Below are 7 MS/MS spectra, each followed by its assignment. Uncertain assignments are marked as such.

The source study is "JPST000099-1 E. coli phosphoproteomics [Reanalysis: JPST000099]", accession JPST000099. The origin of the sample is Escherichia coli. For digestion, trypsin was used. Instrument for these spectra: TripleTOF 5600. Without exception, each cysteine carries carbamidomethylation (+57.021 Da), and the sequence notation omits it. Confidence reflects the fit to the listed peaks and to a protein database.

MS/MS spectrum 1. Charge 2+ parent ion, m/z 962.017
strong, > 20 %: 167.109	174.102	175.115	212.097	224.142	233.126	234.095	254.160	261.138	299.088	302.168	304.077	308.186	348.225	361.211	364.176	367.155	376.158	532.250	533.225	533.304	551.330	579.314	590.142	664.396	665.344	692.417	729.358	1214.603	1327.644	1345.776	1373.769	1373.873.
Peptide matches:
- ATVLGHIQRGGSPVPYDR: 0.60
Fragment annotation:
  579.31 b6+
  692.42 b7+
  1373.77 b14+
  532.25 y4-H2O+
  533.23 y4-NH3+
  729.36 y6-NH3+
  1214.60 y11-NH3+
  551.33 a6+
  1345.78 a14+

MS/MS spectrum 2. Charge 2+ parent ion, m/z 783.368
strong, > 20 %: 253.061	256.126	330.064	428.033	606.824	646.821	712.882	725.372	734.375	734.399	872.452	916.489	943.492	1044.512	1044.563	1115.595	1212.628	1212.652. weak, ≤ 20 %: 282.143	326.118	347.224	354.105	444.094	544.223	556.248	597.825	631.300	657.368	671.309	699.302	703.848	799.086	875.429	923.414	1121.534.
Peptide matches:
- TAT[Phospho]PATASQFYTVK: 0.45
- T[Phospho]ATPATASQFYTVK: 0.45
Localization is not certain.
Fragment annotation for the first candidate:
  347.22 y3+
  657.37 y5+
  872.45 y7+
  943.49 y8+
  1115.60 y10+
  1212.63 y11+
  606.82 y11++
  354.11 b3+
  256.13 b3-H3PO4+
  1121.53 b11-H3PO4+
  734.38 precursor-H3PO4++
  253.06 int. AT[Phospho]

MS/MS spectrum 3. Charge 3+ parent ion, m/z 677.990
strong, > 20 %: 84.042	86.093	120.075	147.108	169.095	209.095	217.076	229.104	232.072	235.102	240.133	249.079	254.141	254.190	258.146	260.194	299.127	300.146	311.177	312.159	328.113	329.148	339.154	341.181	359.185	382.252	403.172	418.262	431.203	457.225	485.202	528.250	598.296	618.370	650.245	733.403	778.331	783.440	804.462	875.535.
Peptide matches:
- TM[Oxidation]ACGIAGLS[Phospho]VAADSLSAIK: 0.65
- T[Phospho]M[Oxidation]ACGIAGLSVAADSLSAIK: 0.25
Localization is not certain.
Fragment annotation for the first candidate:
  260.19 y2+
  418.26 y4+
  618.37 y6+
  733.40 y7+
  86.09 Imm-L/I

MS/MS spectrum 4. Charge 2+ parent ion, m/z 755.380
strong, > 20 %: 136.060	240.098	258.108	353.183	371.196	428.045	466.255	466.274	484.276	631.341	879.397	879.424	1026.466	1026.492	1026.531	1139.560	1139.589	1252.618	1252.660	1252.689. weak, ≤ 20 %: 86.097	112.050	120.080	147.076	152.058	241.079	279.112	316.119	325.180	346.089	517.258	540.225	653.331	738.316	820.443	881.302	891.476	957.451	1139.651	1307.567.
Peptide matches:
- EQIIFPEIDYDK: 0.90
Fragment annotation:
  540.23 y4+
  879.40 y7+
  1026.47 y8+
  1139.56 y9+
  1252.66 y10+
  258.11 b2+
  371.20 b3+
  484.28 b4+
  631.34 b5+
  240.10 b2-H2O+
  241.08 b2-NH3+
  353.18 b3-H2O+
  466.27 b4-H2O+
  86.10 Imm-L/I
  120.08 Imm-F

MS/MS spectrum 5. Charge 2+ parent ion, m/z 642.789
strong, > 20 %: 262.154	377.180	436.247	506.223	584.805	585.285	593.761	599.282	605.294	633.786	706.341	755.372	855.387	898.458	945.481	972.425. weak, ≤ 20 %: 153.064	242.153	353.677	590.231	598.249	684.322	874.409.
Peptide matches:
- QLAS[Phospho]VTVEDSR: 0.90
Fragment annotation:
  262.15 y2+
  377.18 y3+
  506.22 y4+
  605.29 y5+
  706.34 y6+
  353.68 y6++
  972.43 y8+
  242.15 b2+
  945.48 y9-H3PO4+
  633.79 precursor-H2O++

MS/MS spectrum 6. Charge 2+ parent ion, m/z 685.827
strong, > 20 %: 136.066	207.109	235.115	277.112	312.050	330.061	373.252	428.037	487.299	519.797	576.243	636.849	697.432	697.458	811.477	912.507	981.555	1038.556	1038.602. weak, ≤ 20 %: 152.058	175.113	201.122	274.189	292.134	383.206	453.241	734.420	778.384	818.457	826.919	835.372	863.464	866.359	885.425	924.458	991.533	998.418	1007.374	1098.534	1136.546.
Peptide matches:
- AYGS[Phospho]TNPINVVR: 0.75
- AYGST[Phospho]NPINVVR: 0.25
Localization is not certain.
Fragment annotation for the first candidate:
  274.19 y2+
  373.25 y3+
  487.30 y4+
  697.43 y6+
  811.48 y7+
  1136.55 y10+
  292.13 b3+
  998.42 b9+
  981.56 y9-H3PO4+
  1038.56 y10-H3PO4+
  519.80 y10-H3PO4++
  576.24 b6-H3PO4+
  866.36 b8-H2O+
  207.11 a2+
  636.85 precursor-H3PO4++

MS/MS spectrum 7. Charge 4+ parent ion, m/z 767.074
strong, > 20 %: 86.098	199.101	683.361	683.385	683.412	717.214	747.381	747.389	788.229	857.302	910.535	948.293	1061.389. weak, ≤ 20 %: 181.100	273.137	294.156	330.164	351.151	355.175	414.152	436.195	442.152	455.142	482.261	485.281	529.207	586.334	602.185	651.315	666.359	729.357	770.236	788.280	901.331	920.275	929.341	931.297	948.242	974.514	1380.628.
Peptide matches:
- SCGHCDACISGNQINCEQGAVPTIM[Oxidation]NR: 0.90
Fragment annotation:
  436.20 y3+
  747.38 y6+
  974.51 y9+
  442.15 b4+
  602.19 b5+
  717.21 b6+
  948.29 b8+
  586.33 y5-CH4SO+
  683.39 y6-CH4SO+
  770.24 b7-H2O+
  86.10 Imm-L/I